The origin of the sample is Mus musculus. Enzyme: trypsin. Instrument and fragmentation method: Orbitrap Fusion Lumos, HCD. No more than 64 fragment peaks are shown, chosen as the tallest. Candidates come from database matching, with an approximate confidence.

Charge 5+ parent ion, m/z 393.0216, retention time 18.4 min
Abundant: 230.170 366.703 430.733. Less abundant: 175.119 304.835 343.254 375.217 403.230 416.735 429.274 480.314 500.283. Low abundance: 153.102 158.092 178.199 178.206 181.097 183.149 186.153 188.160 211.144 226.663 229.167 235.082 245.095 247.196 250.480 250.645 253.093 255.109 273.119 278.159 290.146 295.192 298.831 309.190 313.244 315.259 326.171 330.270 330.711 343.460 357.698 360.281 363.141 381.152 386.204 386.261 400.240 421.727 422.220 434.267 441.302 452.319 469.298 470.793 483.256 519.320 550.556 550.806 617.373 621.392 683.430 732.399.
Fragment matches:
* 158.092 = y1-NH3
* 175.119 = y1
* 183.149 = int(PL-CO)
* 211.144 = int(PL)
* 230.170 = intact tag
* 245.095 = int(PM[Oxidation])
* 250.645 = y4++
* 253.093 = int(HD)
* 273.119 = y2-NH3
* 290.146 = y2
* 309.190 = b3++
* 315.259 = a1
* 326.171 = int(PLD)
* 343.254 = b1
* 357.698 = b4-H2O++
* 366.703 = b4++
* 381.152 = int(HDQ)
* 386.204 = y3-NH3
* 403.230 = y3
* 421.727 = b5-H2O++
* 422.220 = b5-NH3++
* 429.274 = y5++
* 430.733 = b5++
* 452.319 = a2
* 480.314 = b2
* 483.256 = y4-NH3
* 500.283 = y4
* 617.373 = b3
* 683.430 = int(K[TMT6plex]PLD)
* 732.399 = b4
First choice: [TMT6plex]-IHHDQPM[Oxidation]K[TMT6plex]PLDR, probability 0.99
Monoisotopic mass: 1960.0718 Da
Mass error: -0.1 ppm
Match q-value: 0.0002